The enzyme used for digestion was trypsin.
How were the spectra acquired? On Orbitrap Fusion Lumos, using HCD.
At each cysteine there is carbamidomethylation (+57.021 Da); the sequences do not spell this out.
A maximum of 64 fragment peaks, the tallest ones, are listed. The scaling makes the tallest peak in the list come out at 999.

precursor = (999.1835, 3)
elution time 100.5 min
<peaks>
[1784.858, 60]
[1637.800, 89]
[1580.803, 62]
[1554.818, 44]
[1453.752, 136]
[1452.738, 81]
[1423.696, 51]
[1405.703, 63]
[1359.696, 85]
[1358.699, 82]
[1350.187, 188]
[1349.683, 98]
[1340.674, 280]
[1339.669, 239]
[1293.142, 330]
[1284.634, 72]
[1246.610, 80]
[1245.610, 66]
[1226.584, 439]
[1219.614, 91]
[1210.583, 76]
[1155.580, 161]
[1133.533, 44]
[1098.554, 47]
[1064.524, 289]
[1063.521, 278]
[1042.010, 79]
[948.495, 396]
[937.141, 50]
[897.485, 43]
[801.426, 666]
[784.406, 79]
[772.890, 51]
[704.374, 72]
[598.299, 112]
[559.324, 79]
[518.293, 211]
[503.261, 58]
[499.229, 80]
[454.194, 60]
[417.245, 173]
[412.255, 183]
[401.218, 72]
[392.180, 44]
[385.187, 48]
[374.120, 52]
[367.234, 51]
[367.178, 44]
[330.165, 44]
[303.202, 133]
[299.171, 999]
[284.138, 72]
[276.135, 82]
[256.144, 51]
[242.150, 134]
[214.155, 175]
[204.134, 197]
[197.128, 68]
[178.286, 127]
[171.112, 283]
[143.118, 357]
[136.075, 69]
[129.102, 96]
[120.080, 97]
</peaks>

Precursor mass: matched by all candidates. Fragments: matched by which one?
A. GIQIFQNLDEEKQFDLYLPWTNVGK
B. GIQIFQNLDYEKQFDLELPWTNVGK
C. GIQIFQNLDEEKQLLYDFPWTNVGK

The answer is C.

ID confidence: firm
Fragment ions: [(299.171, "b3"), (801.426, "b7"), (1226.584, "y10"), (948.495, "y8"), (143.118, "a2"), (1064.524, "y9 isotope"), (171.112, "b2"), (1340.674, "y22-NH3++"), (1063.521, "y9"), (1339.669, "y11"), (518.293, "y5"), (204.134, "y2"), (412.255, "b4"), (214.155, "int IQ-CO"), (417.245, "y4"), (1453.752, "y12 isotope"), (242.150, "int IQ"), (303.202, "y3"), (598.299, "int PWTNV"), (120.080, "imm. F"), (129.102, "y1-H2O"), (276.135, "int FQ"), (1452.738, "y12"), (499.229, "int PWTN"), (559.324, "b5"), (1210.583, "y20-NH3++"), (401.218, "y7++"), (284.138, "int PW"), (704.374, "y6"), (136.075, "imm. Y"), (1580.803, "y13"), (503.261, "int IFQN"), (374.120, "int DEE"), (256.144, "int PW-CO"), (385.187, "int PWT"), (392.180, "int LYD"), (367.178, "int PWT-H2O"), (897.485, "b8-NH3")]